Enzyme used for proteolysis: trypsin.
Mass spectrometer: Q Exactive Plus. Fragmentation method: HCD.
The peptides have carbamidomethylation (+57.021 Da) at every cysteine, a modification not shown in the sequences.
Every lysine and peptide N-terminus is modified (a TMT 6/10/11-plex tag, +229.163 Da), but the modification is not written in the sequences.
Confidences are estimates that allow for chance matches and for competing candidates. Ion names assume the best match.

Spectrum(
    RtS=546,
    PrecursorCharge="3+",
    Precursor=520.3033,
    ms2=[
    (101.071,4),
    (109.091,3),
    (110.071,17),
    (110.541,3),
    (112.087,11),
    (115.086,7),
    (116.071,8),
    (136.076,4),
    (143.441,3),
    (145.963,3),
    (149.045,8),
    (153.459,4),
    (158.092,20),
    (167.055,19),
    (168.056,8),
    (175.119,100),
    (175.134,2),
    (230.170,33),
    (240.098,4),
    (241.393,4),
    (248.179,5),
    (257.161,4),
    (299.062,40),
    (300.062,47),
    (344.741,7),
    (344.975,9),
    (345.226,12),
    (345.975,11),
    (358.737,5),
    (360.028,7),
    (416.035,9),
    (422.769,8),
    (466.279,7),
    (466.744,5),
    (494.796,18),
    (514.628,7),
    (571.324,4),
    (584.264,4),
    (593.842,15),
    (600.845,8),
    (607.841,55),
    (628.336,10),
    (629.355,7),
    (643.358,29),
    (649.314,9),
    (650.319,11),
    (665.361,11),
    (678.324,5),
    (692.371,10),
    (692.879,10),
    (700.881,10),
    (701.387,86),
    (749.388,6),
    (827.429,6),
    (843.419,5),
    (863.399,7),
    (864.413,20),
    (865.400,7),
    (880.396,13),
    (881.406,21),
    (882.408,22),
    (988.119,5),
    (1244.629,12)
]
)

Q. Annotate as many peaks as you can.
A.
ion	m/z
y1	175.119
b7²⁺	607.841
whole tag	230.170
b8²⁺	643.358
y1-NH3	158.092
b5²⁺	494.796
y3	345.226
imm(R-NH3)	112.087
y6	628.336
y9²⁺	600.845
b3²⁺	422.769
prec-NH3³⁺	514.628
b4²⁺	466.279
b2²⁺	358.737
y8	843.419
y2-NH3	257.161
y5	571.324
imm(Q)	101.071

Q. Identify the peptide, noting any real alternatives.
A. EKQSGPEAVR [99%]

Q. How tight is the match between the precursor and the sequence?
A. The error is 0.0 ppm, given a calculated m/z of 520.3033.

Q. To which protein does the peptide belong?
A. Eukaryotic translation initiation factor 4 gamma 1 (EIF4G1, A0A8V0Z8Y0), residues 1245 to 1254.

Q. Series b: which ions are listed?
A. b2, b3, b4, b5, b7 and b8.